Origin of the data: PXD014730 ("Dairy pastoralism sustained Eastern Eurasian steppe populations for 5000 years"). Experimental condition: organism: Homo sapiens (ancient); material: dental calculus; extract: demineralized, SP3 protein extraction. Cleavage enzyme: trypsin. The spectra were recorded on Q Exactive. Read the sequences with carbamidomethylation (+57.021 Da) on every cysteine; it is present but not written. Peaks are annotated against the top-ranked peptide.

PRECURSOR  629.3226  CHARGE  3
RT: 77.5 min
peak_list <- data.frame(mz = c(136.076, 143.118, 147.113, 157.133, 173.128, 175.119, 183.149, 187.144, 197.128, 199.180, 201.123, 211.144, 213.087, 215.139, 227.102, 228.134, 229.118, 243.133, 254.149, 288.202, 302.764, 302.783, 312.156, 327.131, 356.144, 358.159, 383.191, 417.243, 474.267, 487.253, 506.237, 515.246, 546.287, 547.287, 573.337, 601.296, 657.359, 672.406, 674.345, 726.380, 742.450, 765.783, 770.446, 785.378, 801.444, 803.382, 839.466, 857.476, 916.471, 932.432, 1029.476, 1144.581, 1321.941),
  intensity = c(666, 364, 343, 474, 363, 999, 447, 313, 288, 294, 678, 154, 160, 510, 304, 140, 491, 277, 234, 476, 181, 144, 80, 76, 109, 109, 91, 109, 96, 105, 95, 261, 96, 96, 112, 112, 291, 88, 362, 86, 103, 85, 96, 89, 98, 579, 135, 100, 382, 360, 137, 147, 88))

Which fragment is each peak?
175.119: y1 | 183.149: a2 | 211.144: b2 | 288.202: y2 | 356.144: internal PEE | 417.243: y3 | 487.253: internal PLFE | 506.237: y8-H2O++ | 515.246: y8++ | 546.287: y4 | 657.359: b6 | 674.345: y5 | 742.450: a7 | 770.446: b7 | 785.378: y6-H2O | 803.382: y6 | 839.466: b8-H2O | 857.476: b8 | 932.432: y7 | 1029.476: y8

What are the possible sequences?
IPLFEGLSPEEQEELR (near certain)

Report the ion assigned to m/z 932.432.
The m/z 932.432 peak is y7, meaning the last 7 residues (EEQEELR), charge 1+.